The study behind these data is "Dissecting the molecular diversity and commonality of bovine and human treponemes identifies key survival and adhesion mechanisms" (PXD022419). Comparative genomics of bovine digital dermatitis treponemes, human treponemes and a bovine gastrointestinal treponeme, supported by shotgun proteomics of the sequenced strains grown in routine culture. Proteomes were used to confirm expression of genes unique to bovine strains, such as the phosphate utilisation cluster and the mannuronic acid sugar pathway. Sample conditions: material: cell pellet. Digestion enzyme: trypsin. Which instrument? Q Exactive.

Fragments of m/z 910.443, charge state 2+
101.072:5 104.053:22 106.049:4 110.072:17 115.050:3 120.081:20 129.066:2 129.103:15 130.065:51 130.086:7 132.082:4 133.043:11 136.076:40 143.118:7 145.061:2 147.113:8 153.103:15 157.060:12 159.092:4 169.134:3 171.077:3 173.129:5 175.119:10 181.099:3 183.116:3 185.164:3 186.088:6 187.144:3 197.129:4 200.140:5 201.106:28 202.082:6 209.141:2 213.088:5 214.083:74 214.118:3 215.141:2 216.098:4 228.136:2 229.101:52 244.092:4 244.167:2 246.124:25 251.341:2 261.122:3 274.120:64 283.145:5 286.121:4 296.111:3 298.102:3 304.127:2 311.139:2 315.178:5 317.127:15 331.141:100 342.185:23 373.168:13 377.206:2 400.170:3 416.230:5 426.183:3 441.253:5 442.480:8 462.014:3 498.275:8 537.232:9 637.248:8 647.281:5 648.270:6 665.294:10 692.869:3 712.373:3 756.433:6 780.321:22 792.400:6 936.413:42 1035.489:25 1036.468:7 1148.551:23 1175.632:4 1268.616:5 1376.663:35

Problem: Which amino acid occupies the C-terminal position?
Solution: Lysine, i.e. K.

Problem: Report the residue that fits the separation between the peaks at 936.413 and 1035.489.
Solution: With a residue mass of 99.068, valine (V) matches the gap of 99.076.

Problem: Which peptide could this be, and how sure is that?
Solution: SWGIPMIVGVDQC[Carbamidomethyl]TEK (firm, 99%)

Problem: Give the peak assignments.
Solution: 101.072 (immonium Q), 104.053 (immonium M), 129.103 (y1-H2O), 130.086 (y1-NH3), 133.043 (immonium C(cam)), 147.113 (y1), 159.092 (immonium W), 201.106 (int. PM-CO), 216.098 (int. DQ-CO), 229.101 (int. PM), 244.092 (int. DQ), 246.124 (a2), 274.120 (b2), 331.141 (b3), 342.185 (int. IPM), 377.206 (y3), 441.253 (int. PMIV), 498.275 (int. PMIVG), 537.232 (y4), 647.281 (y5-H2O), 648.270 (y5-NH3), 665.294 (y5), 780.321 (y6), 936.413 (y8), 1035.489 (y9), 1148.551 (y10), 1376.663 (y12)

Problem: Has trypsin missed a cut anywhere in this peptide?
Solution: No site was missed.

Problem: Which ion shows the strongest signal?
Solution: m/z 331.141 is labelled b3, which refers to the first 3 residues (SWG), charge 1+.